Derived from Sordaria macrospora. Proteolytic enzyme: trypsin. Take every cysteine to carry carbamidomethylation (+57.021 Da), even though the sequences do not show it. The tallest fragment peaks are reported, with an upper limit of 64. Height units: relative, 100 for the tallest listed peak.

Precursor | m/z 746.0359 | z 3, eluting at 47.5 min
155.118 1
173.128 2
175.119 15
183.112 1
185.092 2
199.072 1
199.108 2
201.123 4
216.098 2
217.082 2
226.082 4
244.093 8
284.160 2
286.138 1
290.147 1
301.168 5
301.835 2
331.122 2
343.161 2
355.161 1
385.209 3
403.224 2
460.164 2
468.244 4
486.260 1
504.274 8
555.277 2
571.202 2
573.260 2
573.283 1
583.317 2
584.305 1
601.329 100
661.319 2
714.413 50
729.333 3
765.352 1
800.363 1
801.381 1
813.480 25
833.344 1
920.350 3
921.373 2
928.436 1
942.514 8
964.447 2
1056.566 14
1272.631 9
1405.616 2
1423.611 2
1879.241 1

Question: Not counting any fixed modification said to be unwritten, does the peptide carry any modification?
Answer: Modifications to report: none.

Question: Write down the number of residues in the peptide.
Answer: The peptide has 21 residues.

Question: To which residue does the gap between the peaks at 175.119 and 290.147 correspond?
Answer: Peak-to-peak difference 115.028; matches aspartate (D), residue mass 115.027.

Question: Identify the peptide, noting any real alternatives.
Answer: LSTTTSSSAQSENEVLPTIDR
Assignment confidence: 99%

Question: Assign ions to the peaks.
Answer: 173.128 (a2); 175.119 (y1); 183.112 (b2-H2O); 199.072 (internal SE-H2O); 199.108 (internal PT); 201.123 (b2); 216.098 (internal QS); 217.082 (internal SE); 226.082 (internal EN-H2O); 244.093 (internal EN); 284.160 (b3-H2O); 290.147 (y2); 301.168 (y5++); 331.122 (internal SEN); 343.161 (internal NEV); 385.209 (b4-H2O); 403.224 (b4); 460.164 (internal SENE); 486.260 (b5-H2O); 504.274 (b5); 573.283 (b6-H2O); 583.317 (y5-H2O); 584.305 (y5-NH3); 601.329 (y5); 714.413 (y6); 765.352 (b8); 813.480 (y7); 942.514 (y8); 964.447 (b10); 1056.566 (y9); 1272.631 (y11); 1405.616 (b14-H2O); 1423.611 (b14)

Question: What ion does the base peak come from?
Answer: m/z 601.329 represents y5, namely the last 5 residues (PTIDR), charge 1+.

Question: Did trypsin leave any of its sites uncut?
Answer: There are none.

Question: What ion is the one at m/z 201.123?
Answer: m/z 201.123 is labelled b2, which refers to the first 2 residues (LS), charge 1+.